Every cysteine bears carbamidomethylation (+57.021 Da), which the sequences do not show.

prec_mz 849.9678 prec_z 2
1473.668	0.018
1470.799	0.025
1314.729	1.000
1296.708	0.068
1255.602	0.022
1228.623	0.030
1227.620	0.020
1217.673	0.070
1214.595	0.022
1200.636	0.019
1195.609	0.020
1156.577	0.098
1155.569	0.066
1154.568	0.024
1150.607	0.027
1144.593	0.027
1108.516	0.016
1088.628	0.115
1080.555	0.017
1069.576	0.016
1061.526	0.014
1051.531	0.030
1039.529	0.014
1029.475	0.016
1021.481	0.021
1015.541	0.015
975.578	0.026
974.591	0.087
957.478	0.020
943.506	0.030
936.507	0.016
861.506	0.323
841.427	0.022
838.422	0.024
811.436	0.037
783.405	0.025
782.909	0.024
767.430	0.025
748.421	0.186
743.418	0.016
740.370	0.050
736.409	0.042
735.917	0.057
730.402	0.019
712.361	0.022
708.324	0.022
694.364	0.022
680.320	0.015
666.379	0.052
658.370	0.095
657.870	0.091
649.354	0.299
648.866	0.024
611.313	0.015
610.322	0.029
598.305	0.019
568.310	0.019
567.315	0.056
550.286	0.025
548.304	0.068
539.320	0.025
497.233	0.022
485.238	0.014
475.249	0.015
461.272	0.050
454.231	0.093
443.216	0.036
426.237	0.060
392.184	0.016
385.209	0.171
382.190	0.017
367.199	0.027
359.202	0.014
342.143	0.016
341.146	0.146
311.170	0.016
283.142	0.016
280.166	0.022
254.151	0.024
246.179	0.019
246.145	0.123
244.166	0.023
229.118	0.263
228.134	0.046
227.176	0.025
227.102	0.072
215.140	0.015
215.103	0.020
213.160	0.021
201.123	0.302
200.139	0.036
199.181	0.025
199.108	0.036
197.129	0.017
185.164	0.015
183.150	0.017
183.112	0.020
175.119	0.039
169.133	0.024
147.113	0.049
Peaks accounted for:
mz,ion
147.113,y1
246.179,y2
461.272,y5
548.304,y6
649.354,y7
748.421,y8
861.506,y9
974.591,y10
1088.628,y11
1217.673,y12
1314.729,y13
657.870,y13++
1470.799,y14
735.917,y14++
229.118,b2
385.209,b3
611.313,b5
838.422,b7
730.402,y8-H2O
1200.636,y12-NH3
1296.708,y13-H2O
648.866,y13-H2O++
367.199,b3-H2O
708.324,b6-NH3
567.315,b10-H2O++
201.123,a2
185.164,int(LV-CO)
199.108,int(PE-CO)
199.181,int(IL-CO)
200.139,int(NI-CO)
213.160,int(LV)
227.102,int(PE)
227.176,int(IL)
228.134,int(NI)
254.151,int(K[Formyl]P)
341.146,int(PEN)
454.231,int(PENI)
497.233,int(K[Formyl]PEN)
666.379,int(PENILV)
658.370,y13++ isotope
What it could be:
* DLK[Formyl]PENILVTSGGTVK	90%
Modifications: formylation on K3
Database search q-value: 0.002
Protein: Cyclin-dependent kinase 4 (CDK4, P11802)
Position in protein: 140-155
Organism: Homo sapiens

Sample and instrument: The sample derives from Homo sapiens. Flag immunoprecipitation-mass spectrometry was used to find proteins that interact with CDK4, seeking deubiquitinases that control CDK4 stability. HEK-293T cells were transfected with Flag-tagged CDK4 or an empty Flag vector and the anti-Flag pull-downs were compared. Sample conditions: strain: HEK-293T; material: cells; genotype: Flag-CDK4 overexpression; treatment: anti-Flag immunoprecipitation; time: 48 h after transfection; extract: Flag M2-agarose pull-down, SDS-PAGE. Cleaved with trypsin. The measurements used Orbitrap Fusion Lumos as the mass spectrometer and HCD for fragmentation.